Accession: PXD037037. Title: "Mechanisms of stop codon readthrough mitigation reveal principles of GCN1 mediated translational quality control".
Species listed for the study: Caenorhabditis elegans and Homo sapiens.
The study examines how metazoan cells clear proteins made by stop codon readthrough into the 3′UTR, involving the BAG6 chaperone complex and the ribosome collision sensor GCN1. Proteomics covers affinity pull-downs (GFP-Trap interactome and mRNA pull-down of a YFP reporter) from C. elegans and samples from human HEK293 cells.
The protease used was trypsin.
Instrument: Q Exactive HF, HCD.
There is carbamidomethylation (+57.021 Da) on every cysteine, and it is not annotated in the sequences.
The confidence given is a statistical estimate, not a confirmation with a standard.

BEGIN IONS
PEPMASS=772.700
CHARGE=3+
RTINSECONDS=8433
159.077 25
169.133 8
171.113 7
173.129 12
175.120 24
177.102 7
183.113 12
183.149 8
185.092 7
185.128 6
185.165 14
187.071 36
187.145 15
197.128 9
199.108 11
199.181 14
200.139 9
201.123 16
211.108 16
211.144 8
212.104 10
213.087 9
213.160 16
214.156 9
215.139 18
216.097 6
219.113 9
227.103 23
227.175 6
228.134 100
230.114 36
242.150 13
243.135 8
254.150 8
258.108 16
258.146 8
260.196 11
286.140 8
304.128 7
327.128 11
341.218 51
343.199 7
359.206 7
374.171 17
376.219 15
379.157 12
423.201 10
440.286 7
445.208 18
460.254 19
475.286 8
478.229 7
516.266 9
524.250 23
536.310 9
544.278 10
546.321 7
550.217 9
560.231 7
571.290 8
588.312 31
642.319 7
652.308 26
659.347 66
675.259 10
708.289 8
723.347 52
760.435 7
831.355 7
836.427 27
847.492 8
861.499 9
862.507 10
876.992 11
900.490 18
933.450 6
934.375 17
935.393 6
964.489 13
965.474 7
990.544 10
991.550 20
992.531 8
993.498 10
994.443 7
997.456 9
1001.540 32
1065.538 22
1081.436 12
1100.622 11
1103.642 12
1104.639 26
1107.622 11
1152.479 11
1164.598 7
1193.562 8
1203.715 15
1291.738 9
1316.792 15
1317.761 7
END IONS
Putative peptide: ASYGVDDPEFAVTQLAQTTM[Oxidation]R [0.99]
Formula: C99H154N26O36S | Calculated monoisotopic mass: 2315.0740 Da | Matched intensity: 36% | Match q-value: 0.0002 | Protein match: Stomatin-like protein stl-1 (stl-1, H2FLJ1) | Position in protein: 115-135 | Stretches of unproven order: A1-S2, Y3-G4, P8-E9, T19-M20
Annotation: 175.120 is y1 +R, 423.201 is y3 +TM[Oxidation], 212.104 is y3^2, 524.250 is y4 +T, 652.308 is y5 +Q, 723.347 is y6 +A, 836.427 is y7 +L, 964.489 is y8 +Q, 1065.538 is y9 +T, 1164.598 is y10 +V, 159.077 is b2 +AS, 379.157 is b4 +YG, 478.229 is b5 +V, 708.289 is b7 +DD, 934.375 is b9 +PE, 1081.436 is b10 +F, 1152.479 is b11 +A, 359.206 is y3-CH4SO, 588.312 is y5-CH4SO, 659.347 is y6-CH4SO, 900.490 is y8-CH4SO, 1001.540 is y9-CH4SO, 304.128 is b3-H2O, 343.199 is int TQL, 374.171 is int PEF, 445.208 is int PEFA, 544.278 is int PEFAV